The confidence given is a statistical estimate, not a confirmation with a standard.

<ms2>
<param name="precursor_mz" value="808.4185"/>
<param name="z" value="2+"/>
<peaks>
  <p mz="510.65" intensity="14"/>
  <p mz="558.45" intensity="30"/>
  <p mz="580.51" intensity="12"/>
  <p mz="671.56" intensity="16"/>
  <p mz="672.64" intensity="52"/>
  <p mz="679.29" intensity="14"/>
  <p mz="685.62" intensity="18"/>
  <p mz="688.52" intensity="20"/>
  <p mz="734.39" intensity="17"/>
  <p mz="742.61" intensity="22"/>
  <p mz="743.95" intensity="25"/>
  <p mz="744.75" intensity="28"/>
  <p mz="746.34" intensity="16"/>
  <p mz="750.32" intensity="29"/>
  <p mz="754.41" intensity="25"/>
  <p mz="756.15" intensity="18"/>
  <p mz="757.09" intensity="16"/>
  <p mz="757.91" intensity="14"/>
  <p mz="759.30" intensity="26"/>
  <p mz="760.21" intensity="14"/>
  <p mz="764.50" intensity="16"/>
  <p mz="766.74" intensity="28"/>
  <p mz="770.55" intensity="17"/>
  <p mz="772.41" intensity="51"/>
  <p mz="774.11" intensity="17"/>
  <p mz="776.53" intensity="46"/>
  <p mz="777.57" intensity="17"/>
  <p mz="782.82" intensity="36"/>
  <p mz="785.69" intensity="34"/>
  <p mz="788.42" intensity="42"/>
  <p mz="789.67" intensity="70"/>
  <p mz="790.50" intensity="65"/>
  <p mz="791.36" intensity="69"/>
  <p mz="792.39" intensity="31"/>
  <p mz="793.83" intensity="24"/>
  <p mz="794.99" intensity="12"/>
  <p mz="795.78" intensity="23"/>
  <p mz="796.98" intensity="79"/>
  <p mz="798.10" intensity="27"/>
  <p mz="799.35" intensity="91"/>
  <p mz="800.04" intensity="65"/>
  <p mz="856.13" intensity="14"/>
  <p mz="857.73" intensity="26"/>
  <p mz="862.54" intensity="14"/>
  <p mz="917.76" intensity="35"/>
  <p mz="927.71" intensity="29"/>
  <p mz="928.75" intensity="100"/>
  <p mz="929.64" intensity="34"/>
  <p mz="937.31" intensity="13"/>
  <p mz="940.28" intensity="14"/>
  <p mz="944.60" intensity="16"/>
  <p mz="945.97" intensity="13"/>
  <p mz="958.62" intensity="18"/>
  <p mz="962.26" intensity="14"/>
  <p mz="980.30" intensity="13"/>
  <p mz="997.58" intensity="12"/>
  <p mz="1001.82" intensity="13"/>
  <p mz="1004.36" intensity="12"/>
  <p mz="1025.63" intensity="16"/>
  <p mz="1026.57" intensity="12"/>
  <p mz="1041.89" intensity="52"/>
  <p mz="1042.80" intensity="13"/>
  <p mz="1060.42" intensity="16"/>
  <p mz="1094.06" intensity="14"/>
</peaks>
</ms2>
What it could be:
1. QSSSGGAIANAPVIESK (0.90)
PTMs: none
Monoisotopic mass: 1614.8213 Da
Precursor error: +0.7 ppm
Backbone bonds with an ion: 5 of 16
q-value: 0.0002
From protein: SOUL heme-binding protein (SELMODRAFT_445583, D8SJQ8)
Location: 83-99
Protein's organism: Selaginella moellendorffii
Residues the ladder does not order: S2-A7, N10-A11, P12-K17
Assignments: 671.56 [b(8)-NH3], 672.64 [y(6)], 688.52 [b(8)], 742.61 [b(9)-NH3], 744.75 [y(16) 2+], 799.35 [prec-H2O 2+], 857.73 [y(8)], 927.71 [b(11)-NH3], 928.75 [y(9)], 929.64 [y(9) isotope], 944.60 [b(11)], 1041.89 [y(10)], 1042.80 [y(10) isotope]

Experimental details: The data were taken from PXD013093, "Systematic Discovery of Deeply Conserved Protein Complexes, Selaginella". In terms of species, the sample is from Selaginella moellendorffii. Recorded for this sample: run type: fraction series; material: green tissue; extract: native protein extract, size exclusion chromatography; fraction: SEC fraction 12. The proteins had been digested by trypsin. Spectra were acquired on Orbitrap Fusion Lumos. MS2 resolution: low (0.5 m/z tolerance).